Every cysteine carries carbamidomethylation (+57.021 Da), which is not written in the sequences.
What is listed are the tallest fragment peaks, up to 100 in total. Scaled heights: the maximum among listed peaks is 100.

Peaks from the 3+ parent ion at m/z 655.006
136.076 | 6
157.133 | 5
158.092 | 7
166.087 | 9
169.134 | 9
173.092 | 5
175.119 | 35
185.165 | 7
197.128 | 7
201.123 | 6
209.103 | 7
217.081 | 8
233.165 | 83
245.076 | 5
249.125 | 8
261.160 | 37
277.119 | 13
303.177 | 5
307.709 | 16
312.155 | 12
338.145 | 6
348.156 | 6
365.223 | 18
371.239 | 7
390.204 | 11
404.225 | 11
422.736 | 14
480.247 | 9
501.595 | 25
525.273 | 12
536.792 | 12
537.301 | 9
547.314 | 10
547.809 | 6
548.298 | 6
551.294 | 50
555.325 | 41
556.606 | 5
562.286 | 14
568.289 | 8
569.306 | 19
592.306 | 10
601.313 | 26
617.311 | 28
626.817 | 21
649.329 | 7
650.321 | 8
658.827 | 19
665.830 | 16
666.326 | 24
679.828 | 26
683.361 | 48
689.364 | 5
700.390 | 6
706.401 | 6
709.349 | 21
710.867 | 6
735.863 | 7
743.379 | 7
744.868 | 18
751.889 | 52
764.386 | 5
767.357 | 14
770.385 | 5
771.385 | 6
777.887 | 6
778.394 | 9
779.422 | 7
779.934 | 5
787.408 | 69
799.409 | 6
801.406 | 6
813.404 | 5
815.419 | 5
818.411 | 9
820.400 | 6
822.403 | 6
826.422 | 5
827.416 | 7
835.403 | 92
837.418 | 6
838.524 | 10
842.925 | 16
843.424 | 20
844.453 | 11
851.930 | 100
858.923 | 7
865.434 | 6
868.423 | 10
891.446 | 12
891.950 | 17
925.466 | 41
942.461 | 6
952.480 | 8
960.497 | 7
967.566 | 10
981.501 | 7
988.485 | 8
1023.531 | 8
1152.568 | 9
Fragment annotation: 175.119 (y1), 303.177 (y3), 404.225 (y4), 551.294 (y5), 666.326 (y6), 868.423 (y8), 981.501 (y9), 569.306 (y10(2+)), 626.817 (y11(2+)), 683.361 (y12(2+)), 751.889 (y13(2+)), 787.408 (y14(2+)), 525.273 (y14(3+)), 851.930 (y15(2+)), 568.289 (y15(3+)), 925.466 (y16(2+)), 617.311 (y16(3+)), 261.160 (b2), 390.204 (b3), 548.298 (b9(2+)), 158.092 (y1-17), 743.379 (y13-17(2+)), 842.925 (y15-18(2+)), 843.424 (y15-17(2+)), 771.385 (b13-18(2+)), 822.403 (b14-17(2+)), 233.165 (a2), 649.329 (prec-17(3+)), 173.092 (internal-TA), 209.103 (internal-AH), 217.081 (internal-TD), 249.125 (internal-FT), 277.119 (internal-FE), 338.145 (internal-EAH), 348.156 (internal-FEA), 371.239 (internal-RLT)
First choice: LFEAHLDRLTTDFTAGR 99%
Modifications: none; Chemical formula: C87H135N25O27; Cleavages seen: 14 of 16; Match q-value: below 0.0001; Protein match: Tellurium resistance protein (Partial match) (FRAAL5606, Q0RE72); Species: Frankia alni; Order not shown by the fragments: A15-G16

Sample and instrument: Source species: Frankia alni ACN14a. The sample: strain: ACN14a. Proteins were digested with trypsin. These spectra were measured on Q Exactive.